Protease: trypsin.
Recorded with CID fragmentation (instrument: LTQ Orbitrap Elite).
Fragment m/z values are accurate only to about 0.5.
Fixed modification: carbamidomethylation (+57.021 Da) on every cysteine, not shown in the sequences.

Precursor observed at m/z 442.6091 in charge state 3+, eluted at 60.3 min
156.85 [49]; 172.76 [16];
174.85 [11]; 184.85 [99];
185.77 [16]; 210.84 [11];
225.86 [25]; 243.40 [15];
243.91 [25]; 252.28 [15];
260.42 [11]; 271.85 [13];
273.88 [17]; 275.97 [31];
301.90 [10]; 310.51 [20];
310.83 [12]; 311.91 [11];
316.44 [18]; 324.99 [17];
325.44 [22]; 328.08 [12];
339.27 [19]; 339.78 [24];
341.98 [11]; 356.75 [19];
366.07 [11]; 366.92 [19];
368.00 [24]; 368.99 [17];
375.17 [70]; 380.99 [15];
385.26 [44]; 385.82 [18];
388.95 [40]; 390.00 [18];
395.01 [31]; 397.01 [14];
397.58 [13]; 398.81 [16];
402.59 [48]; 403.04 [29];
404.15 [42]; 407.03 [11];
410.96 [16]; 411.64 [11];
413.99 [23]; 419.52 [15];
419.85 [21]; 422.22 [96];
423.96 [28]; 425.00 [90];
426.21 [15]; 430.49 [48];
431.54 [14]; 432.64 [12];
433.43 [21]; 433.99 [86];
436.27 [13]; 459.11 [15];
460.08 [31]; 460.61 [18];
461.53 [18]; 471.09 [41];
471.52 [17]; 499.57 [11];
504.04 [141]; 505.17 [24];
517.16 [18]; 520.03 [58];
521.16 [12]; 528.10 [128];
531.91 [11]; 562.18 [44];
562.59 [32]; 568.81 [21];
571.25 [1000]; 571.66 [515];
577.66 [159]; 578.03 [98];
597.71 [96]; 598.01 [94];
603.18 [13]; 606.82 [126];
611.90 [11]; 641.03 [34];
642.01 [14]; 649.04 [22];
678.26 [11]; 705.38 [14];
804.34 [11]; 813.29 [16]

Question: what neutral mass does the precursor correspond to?
It comes to 1324.805 Da, via (m/z − 1.00728) × 3.

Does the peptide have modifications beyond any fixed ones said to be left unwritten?
None to report.

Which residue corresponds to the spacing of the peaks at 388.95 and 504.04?
The separation is 115.09, consistent with aspartate (D) at residue mass 115.03.

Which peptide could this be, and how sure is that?
LASIKPLVDLTR [confident]

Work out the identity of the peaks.
184.85 (b2), 243.91 (a3), 275.97 (y2), 388.95 (y3), 471.09 (y8++), 504.04 (y4), 505.17 (y4 isotope), 528.10 (y9++), 571.25 (y10++), 597.71 (y11-H2O++), 606.82 (y11++)

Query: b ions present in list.
b2.

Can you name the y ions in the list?
y2, y3, y4, y8, y9, y10 and y11.